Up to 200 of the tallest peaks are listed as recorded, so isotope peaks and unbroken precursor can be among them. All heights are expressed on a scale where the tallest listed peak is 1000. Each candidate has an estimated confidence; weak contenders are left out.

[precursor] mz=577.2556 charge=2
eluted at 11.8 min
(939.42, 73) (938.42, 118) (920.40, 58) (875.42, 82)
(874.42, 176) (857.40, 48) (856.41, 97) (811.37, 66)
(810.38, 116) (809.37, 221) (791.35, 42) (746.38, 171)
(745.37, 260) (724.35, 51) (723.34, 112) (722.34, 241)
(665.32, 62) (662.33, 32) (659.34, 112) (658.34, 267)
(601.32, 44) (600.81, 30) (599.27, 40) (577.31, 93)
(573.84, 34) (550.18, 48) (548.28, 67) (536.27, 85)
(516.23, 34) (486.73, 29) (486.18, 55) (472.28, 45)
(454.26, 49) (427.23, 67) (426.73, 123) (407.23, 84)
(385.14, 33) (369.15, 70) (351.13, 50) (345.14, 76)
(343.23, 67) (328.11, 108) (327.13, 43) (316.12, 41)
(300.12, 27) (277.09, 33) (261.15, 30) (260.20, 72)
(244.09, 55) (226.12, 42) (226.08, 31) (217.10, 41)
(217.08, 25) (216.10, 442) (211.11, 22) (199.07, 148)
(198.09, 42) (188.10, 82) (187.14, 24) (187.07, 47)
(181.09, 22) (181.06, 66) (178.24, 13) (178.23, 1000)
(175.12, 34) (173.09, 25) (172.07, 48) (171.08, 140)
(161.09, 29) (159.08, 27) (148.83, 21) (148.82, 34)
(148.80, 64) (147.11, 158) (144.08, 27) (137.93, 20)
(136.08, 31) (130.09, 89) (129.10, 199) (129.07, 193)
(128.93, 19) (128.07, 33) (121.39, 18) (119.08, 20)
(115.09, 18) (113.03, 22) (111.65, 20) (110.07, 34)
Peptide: TNESGEEM[Oxidation]LK
Certainty: confident, 99%
Other contenders: n/a
PTMs: oxidation on M8
Formula: C45H76N12O21S
Calculated mass: 1152.4969 Da
Bond coverage: 8 of 9
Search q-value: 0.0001
Order not fixed by the main ion series: T1-N2
Fragment matches: 147.11 -> y1 +K; 260.20 -> y2 +L; 407.23 -> y3 +M[Oxidation]; 536.27 -> y4 +E; 665.32 -> y5 +E; 722.34 -> y6 +G; 809.37 -> y7 +S; 938.42 -> y8 +E; 216.10 -> b2 +TN; 345.14 -> b3 +E; 129.10 -> y1-H2O; 130.09 -> y1-NH3; 343.23 -> y3-CH4SO; 601.32 -> y5-CH4SO; 658.34 -> y6-CH4SO; 745.37 -> y7-CH4SO; 791.35 -> y7-H2O; 874.42 -> y8-CH4SO; 920.40 -> y8-H2O; 198.09 -> b2-H2O; 199.07 -> b2-NH3; 327.13 -> b3-H2O; 328.11 -> b3-NH3; 188.10 -> a2; 316.12 -> internal GEE; 217.10 -> b2 isotope; 659.34 -> y6-CH4SO isotope; 723.34 -> y6 isotope; 724.35 -> y6 2nd isotope; 746.38 -> y7-CH4SO isotope; 810.38 -> y7 isotope; 875.42 -> y8-CH4SO isotope; 939.42 -> y8 isotope

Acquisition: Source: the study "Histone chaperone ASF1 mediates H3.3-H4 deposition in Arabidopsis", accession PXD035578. The sample comes from Arabidopsis thaliana. The sample: strain: Col-0; method: IP-MS, 140 min gradient, Orbitrap. Digest: trypsin. Fragmentation | HCD.